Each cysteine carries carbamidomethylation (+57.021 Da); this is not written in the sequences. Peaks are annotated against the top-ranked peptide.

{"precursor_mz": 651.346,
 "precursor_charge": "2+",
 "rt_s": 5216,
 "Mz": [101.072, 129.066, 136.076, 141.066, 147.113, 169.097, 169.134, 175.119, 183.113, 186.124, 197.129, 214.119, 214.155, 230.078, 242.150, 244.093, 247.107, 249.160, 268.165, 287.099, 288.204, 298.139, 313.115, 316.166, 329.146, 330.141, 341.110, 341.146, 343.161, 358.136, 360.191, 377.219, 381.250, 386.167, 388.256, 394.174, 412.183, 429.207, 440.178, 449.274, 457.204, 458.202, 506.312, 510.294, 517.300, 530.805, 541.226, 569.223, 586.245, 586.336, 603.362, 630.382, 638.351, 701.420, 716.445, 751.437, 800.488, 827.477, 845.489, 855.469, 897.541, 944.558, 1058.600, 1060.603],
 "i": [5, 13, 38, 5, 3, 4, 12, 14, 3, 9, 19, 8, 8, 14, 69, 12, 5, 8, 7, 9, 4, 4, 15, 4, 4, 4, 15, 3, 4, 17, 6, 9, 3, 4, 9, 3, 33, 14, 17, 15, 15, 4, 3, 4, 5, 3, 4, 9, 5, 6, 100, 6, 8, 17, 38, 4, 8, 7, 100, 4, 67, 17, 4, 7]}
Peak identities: 603.36 (y5), 845.49 (y7), 716.45 (y6), 358.14 (b4), 944.56 (y8), 440.18 (b5-NH3), 341.11 (b4-NH3), 457.20 (b5), 230.08 (internal-DN), 175.12 (y1), 429.21 (a5), 129.07 (b2), 244.09 (b3), 569.22 (b6-NH3), 287.10 (internal-GDN), 186.12 (internal-NV-CO), 214.12 (internal-NV), 827.48 (y7-H2O), 586.34 (y5-NH3), 101.07 (a2), 586.25 (b6), 288.20 (y2), 329.15 (internal-DNV), 343.16 (internal-NVE), 330.14 (a4), 1058.60 (y9), 169.10 (internal-PA), 316.17 (internal-PAF), 386.17 (internal-GDNV), 506.31 (y4)
Suggested sequence: AGDNVEIPAFLR (99%)
Mods: none; Molecular formula: C58H92N16O18; Intensity explained: 54%; Protein match: Cell division protein FtsZ (ftsZ, A1BAK7); Organism: Paracoccus denitrificans; Observed mass: 1300.677 Da; Order not shown by the fragments: A1-G2, A9-F10
Apparently also in the isolation window: GALYPVALEGALK (2+, m/z 651.38): 147.11 (y1), 242.15 (b3), 388.26 (y4), 517.30 (y5), 630.38 (y6), 701.42 (y7), 800.49 (y8), 897.54 (y9), 1060.60 (y10)

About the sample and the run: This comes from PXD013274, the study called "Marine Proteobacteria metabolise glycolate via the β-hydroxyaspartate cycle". Material from Paracoccus denitrificans PD1222 was analysed. The proteins underwent trypsin digestion. Acquisition instrument: Q Exactive.